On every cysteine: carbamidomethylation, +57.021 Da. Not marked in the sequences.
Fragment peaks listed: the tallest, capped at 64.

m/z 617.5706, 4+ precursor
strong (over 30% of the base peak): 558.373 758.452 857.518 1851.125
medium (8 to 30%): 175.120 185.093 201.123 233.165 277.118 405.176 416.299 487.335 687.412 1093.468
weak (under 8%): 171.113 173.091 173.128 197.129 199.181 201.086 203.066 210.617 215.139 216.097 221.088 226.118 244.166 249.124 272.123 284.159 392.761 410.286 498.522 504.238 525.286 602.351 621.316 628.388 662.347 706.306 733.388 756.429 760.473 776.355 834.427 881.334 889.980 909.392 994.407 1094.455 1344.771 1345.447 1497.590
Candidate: SPEEEGDHLVFEQLVAEAAIKR
Conf.: high, 90%
Modified residues: none
Formula: C108H171N29O37
Theoretical neutral mass: 2466.2391 Da
Intensity explained: 60%
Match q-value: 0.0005
Neutral mass: 2466.253 Da
Order taken from the database: S1-P2, E3-H8, F11-L14, I20-K21
Ions assigned:
m/z 175.12: y1+
m/z 416.30: y3+
m/z 487.34: y4+
m/z 558.37: y5+
m/z 687.41: y6+
m/z 758.45: y7+
m/z 857.52: y8+
m/z 185.09: b2+
m/z 881.33: b8+
m/z 994.41: b9+
m/z 1093.47: b10+
m/z 171.11: internal-VA
m/z 173.09: internal-AE-CO
m/z 201.09: internal-AE
m/z 249.12: internal-FE-CO
m/z 272.12: internal-AEA
m/z 277.12: internal-FE
m/z 405.18: internal-FEQ

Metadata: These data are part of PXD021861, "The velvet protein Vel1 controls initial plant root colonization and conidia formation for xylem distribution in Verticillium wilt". Sample from Verticillium dahliae JR2. Sample details: strain: JR2; material: mycelium; medium: potato dextrose medium; time: 72 h growth; extract: GFP-Trap affinity pull-down. Protease for the digest: trypsin. The experiment used Q Exactive HF as its mass spectrometer. Where isotope peaks gave a fragment's charge, it was converted to its singly charged m/z.